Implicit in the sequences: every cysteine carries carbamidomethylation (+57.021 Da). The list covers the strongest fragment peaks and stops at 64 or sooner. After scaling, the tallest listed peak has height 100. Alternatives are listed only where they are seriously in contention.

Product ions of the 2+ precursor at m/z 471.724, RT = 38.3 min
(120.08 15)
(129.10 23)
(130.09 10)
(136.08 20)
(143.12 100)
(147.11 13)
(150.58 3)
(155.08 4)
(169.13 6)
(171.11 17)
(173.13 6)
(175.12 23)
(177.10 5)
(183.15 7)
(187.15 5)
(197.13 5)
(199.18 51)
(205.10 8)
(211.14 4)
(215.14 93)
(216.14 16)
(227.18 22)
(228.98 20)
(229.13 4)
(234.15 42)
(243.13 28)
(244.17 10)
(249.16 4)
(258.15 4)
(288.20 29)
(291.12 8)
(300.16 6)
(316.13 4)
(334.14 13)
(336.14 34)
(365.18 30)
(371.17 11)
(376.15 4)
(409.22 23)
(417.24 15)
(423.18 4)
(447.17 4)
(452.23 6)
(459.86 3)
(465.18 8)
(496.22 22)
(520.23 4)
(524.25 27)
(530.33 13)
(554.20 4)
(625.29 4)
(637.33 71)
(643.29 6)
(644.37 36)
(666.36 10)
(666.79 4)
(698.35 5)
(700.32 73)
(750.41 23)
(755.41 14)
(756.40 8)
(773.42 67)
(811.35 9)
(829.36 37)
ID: LEGFMMSK (confidence 99%)
Monoisotopic mass: 941.4351 Da
Explained intensity: 40%
Bond coverage: 7 of 7
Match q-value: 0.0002
Precursor neutral mass: 941.433 Da
Stretches of unproven order: none
Peak annotations: {"120.08": "immonium F", "129.10": "y1-H2O", "130.09": "y1-NH3", "147.11": "y1", "215.14": "a2", "216.14": "y2-H2O", "234.15": "y2", "243.13": "b2", "300.16": "b3", "316.13": "int EGF-H2O", "334.14": "int EGF", "336.14": "int GFM", "365.18": "y3", "465.18": "int EGFM", "496.22": "y4", "625.29": "y5-H2O", "643.29": "y5", "700.32": "y6", "811.35": "y7-H2O", "829.36": "y7"}

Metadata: Proteins were subjected to digestion with trypsin. Which instrument and fragmentation? Orbitrap Exploris 480 and HCD.